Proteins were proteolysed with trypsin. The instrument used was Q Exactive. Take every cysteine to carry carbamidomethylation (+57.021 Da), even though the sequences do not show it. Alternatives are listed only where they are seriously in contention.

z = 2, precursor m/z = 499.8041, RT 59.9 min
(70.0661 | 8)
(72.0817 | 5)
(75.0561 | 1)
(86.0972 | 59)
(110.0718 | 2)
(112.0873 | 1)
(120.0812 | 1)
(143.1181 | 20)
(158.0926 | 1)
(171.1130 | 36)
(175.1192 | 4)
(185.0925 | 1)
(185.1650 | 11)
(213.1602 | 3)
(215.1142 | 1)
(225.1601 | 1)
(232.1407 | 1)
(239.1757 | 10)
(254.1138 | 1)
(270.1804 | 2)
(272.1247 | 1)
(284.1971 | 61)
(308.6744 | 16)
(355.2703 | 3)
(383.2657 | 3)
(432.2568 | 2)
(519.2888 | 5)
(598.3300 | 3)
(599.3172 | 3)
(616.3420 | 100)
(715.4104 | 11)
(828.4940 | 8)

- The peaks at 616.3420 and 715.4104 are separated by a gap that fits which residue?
  The gap is 99.0684, which matches valine (V), residue mass 99.0684.

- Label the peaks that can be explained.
  175.1192: y1; 232.1407: y2; 432.2568: y4; 519.2888: y5; 616.3420: y6; 308.6744: y6^2; 715.4104: y7; 828.4940: y8; 171.1130: b2; 284.1971: b3; 383.2657: b4; 158.0926: y1-17; 215.1142: y2-17; 598.3300: y6-18; 599.3172: y6-17; 143.1181: a2; 355.2703: a4; 185.0925: int. PS; 185.1650: int. LV-28; 213.1602: int. LV; 254.1138: int. PSS-18; 272.1247: int. PSS; 70.0661: Imm-P; 72.0817: Imm-V; 86.0972: Imm-L/I; 112.0873: Imm-R-17

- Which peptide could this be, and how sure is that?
  GILVPSSLGR
Confidence: 0.99

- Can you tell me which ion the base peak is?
  Peak at m/z 616.3420, assigned y6: the last 6 residues (PSSLGR), charge 1+.

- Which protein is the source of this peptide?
  Sulfotransferase domain-containing protein (Pden_5028, A1BC44), residues 58 to 67.

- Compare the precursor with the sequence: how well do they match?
  The m/z calculates to 499.8033, so the error is +1.6 ppm.